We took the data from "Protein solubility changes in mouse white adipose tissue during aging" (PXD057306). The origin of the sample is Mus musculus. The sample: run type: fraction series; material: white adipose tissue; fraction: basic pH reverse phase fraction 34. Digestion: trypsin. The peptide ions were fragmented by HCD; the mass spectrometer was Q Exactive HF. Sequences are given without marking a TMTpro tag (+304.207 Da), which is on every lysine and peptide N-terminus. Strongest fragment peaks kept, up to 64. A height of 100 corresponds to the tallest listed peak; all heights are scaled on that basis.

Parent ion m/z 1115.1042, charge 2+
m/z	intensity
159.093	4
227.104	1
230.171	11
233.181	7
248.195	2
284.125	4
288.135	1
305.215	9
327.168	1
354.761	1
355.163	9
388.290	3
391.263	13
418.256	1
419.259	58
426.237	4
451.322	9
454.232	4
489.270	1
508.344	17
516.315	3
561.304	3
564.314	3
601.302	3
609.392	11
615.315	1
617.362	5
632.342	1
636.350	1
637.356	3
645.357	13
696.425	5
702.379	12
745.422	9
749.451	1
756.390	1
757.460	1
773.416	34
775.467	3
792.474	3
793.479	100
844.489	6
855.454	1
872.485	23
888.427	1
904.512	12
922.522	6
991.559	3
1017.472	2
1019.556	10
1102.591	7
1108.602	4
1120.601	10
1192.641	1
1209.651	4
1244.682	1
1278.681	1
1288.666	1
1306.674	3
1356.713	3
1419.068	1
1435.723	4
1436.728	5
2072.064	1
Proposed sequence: NPEGAVFTWEPSTGK picked at isotope +1
ID confidence: highly likely
Explained intensity: 88%
Precursor neutral mass: 2228.194 Da (M+1 peak)
Residues the ladder does not order: none
Marked peaks:
159.093	4	W immonium
227.104	1	internal PE
230.171	11	unknown
233.181	7	unknown
248.195	2	unknown
284.125	4	internal PEG
288.135	1	internal TW
305.215	9	cleaved tag
327.168	1	unknown
354.761	1	unknown
355.163	9	internal PEGA
388.290	3	unknown
391.263	13	a1
418.256	1	unknown
419.259	58	b1
426.237	4	unknown
451.322	9	y1
454.232	4	internal PEGAV
489.270	1	unknown
508.344	17	y2
516.315	3	b2
561.304	3	unknown
564.314	3	unknown
601.302	3	internal PEGAVF
609.392	11	y3
615.315	1	unknown
617.362	5	a3
632.342	1	unknown
636.350	1	unknown
637.356	3	unknown
645.357	13	b3
696.425	5	y4
702.379	12	b4
745.422	9	a5
749.451	1	unknown
756.390	1	b5-NH3
757.460	1	unknown
773.416	34	b5
775.467	3	y5-H2O
792.474	3	unknown
793.479	100	y5
844.489	6	a6
855.454	1	b6-NH3
872.485	23	b6
888.427	1	unknown
904.512	12	y6-H2O
922.522	6	y6
991.559	3	a7
1017.472	2	unknown
1019.556	10	b7
1102.591	7	b8-H2O
1108.602	4	y7
1120.601	10	b8
1192.641	1	unknown
1209.651	4	y8
1244.682	1	unknown
1278.681	1	a9
1288.666	1	b9-H2O
1306.674	3	b9
1356.713	3	y9
1419.068	1	unknown
1435.723	4	b10
1436.728	5	b10 13C
2072.064	1	unknown